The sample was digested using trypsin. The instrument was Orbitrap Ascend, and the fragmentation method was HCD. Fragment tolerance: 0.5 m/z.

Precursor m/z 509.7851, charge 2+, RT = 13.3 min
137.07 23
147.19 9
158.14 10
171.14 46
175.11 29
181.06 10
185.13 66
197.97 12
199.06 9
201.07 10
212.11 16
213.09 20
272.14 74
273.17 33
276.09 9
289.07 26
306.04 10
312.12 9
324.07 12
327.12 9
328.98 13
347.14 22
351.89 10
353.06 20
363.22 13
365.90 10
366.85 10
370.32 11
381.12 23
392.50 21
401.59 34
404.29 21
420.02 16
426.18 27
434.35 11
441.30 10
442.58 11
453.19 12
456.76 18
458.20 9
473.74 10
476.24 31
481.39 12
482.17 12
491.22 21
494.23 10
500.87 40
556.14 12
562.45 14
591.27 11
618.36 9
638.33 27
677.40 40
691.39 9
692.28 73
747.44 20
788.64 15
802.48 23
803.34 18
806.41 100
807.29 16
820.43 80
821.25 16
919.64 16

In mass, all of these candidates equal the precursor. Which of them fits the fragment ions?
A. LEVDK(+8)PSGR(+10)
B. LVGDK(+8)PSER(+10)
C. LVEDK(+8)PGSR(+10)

The peptide is LVEDK(+8)PGSR(+10) (C). Looking at matched b and y ions, we get 7 for A, 7 for B and 11 for C.

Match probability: 99%
Assigned peaks: 272.14 [y2], 426.18 [y4], 562.45 [y5], 677.40 [y6], 806.41 [y7], 453.19 [y8++], 213.09 [b2], 747.44 [b7], 312.12 [y3-NH3], 185.13 [y1 or a2], 500.87 [precursor-H2O++], 807.29 [y7 isotope]